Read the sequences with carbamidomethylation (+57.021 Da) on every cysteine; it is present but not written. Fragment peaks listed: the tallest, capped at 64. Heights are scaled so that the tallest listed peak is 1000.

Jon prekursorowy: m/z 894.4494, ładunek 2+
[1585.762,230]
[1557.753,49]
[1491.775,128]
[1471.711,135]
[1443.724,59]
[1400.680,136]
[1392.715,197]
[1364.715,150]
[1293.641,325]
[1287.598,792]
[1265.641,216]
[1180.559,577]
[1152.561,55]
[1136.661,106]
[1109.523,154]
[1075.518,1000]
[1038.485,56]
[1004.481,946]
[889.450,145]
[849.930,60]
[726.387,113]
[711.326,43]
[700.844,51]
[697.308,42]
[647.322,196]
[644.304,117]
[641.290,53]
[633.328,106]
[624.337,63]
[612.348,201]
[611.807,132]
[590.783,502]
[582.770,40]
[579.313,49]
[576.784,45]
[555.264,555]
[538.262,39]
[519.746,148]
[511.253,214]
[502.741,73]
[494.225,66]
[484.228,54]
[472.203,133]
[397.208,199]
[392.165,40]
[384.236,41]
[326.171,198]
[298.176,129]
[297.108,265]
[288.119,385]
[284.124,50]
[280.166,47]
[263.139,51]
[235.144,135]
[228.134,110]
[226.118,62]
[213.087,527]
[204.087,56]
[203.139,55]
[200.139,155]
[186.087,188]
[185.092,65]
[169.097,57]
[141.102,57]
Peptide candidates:
* INRLDNYDAPDIANIA (99%)
Calculated monoisotopic mass: 1786.8850 Da | Matched intensity: 46% | Bonds covered: 12 of 15 | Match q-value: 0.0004 | Stretches of unproven order: I1-N2, L4-D5, P10-D11
Fragment annotation: a2 (200.14) | y2 (203.14) | b2 (228.13) | DAP internal (284.12) | PDI internal (326.17) | b3 (384.24) | APDI internal (397.21) | b8-NH3 2+ (494.23) | b8 2+ (502.74) | PDIAN internal (511.25) | b9 2+ (538.26) | b5 (612.35) | PDIANI internal (624.34) | b11 2+ (644.30) | b12 2+ (700.84) | b6 (726.39) | b15 2+ (849.93) | b7 (889.45) | b8 (1004.48) | b9 (1075.52) | b11 (1287.60) | b12 (1400.68) | a13 (1443.72) | b13 (1471.71) | b14 (1585.76)

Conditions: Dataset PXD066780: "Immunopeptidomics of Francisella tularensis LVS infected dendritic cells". The spectra come from peptides that were not subjected to protease digestion. Source instrument: Q Exactive.